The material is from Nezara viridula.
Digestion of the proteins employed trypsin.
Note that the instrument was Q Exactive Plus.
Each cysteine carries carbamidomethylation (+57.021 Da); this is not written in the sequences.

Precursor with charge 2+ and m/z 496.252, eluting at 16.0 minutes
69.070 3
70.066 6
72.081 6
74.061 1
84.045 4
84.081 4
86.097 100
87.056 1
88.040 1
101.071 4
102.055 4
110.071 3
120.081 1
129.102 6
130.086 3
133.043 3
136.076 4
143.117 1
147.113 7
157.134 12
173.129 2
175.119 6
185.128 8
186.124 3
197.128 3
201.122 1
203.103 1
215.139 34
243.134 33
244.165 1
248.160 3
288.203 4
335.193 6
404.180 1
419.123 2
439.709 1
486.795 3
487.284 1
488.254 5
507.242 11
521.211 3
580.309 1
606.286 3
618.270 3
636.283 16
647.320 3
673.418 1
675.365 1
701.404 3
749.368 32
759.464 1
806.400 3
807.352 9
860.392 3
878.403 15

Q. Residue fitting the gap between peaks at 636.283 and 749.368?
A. The residue matching the gap of 113.085 is leucine or isoleucine (L/I), residue mass 113.084.

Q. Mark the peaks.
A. 147.11 (y1 +K), 248.16 (y2 +T), 335.19 (y3 +S), 507.24 (y5 +GD), 636.28 (y6 +E), 749.37 (y7 +I), 878.40 (y8 +E), 439.71 (y8^2), 243.13 (b2 +IE), 129.10 (y1-H2O), 130.09 (y1-NH3), 618.27 (y6-H2O), 860.39 (y8-H2O), 215.14 (a2), 74.06 (immonium T), 84.05 (immonium E-H2O), 84.08 (immonium K-NH3), 86.10 (immonium L/I), 88.04 (immonium D), 102.06 (immonium E)

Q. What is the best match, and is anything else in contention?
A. IEIEGDSTK [near certain, 99%]

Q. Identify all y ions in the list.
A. y1, y2, y3, y5, y6, y7 and y8.